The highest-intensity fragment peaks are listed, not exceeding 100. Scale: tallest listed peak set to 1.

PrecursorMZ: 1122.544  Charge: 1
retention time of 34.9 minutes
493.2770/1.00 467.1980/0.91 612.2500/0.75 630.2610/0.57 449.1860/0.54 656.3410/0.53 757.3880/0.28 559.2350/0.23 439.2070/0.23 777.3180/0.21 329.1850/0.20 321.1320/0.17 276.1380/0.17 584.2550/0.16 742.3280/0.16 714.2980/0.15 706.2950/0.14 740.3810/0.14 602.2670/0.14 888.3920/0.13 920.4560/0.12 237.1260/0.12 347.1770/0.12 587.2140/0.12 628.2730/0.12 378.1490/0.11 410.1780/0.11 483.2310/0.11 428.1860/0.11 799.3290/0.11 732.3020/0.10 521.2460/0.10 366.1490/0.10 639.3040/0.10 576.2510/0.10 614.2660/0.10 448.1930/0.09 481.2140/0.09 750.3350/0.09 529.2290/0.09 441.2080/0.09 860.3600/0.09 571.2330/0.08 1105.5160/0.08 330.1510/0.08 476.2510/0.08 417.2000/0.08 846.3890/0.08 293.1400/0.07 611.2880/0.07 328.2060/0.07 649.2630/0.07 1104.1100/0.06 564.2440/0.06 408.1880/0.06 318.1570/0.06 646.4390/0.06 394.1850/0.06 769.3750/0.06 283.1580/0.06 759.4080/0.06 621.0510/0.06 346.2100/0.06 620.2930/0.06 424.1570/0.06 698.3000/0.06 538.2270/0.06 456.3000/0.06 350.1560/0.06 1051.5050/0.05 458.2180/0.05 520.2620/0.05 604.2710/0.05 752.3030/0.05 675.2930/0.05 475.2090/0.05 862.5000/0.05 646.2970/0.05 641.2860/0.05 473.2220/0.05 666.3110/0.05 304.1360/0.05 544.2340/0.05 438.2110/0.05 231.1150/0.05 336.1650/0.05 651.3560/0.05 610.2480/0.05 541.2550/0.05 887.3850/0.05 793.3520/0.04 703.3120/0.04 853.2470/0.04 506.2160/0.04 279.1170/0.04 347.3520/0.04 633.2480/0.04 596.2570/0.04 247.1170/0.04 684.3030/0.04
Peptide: AMYTYFQAK
Posterior probability: 99%
PTMs: none
Monoisotopic mass: 1121.5216 Da
Bond coverage: 6 of 8
From protein: Sulfhydryl oxidase 1 (QSOX1, O00391)
Protein positions: 726-734
Species: Homo sapiens
Measured neutral mass: 1121.537 Da
Residues the ladder does not order: Q7-K9
Fragment assignments:
| m/z | ion |
|---|---|
| 346.2100 | y3+ |
| 493.2770 | y4+ |
| 656.3410 | y5+ |
| 757.3880 | y6+ |
| 920.4560 | y7+ |
| 1051.5050 | y8+ |
| 366.1490 | b3+ |
| 467.1980 | b4+ |
| 630.2610 | b5+ |
| 777.3180 | b6+ |
| 476.2510 | y4-NH3+ |
| 449.1860 | b4-H2O+ |
| 612.2500 | b5-H2O+ |
| 887.3850 | b7-H2O+ |
| 439.2070 | a4+ |
| 602.2670 | a5+ |
| 1105.5160 | parent-NH3+ |
| 276.1380 | int. FQ |
| 347.1770 | int. FQA |
| 410.1780 | int. YTY-H2O |
| 428.1860 | int. YTY |

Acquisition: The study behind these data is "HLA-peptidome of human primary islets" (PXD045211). Sample source (organism): Homo sapiens. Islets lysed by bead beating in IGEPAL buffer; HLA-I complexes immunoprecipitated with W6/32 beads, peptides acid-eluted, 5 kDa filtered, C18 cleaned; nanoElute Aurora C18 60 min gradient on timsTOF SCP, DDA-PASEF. Experimental condition: material: pancreatic islets; clinical group: non-diabetic donor; treatment: none (untreated); extract: HLA class I-bound peptides (W6/32 immunoprecipitation). The spectra come from peptides that were not subjected to protease digestion. Acquisition instrument: timsTOF SCP.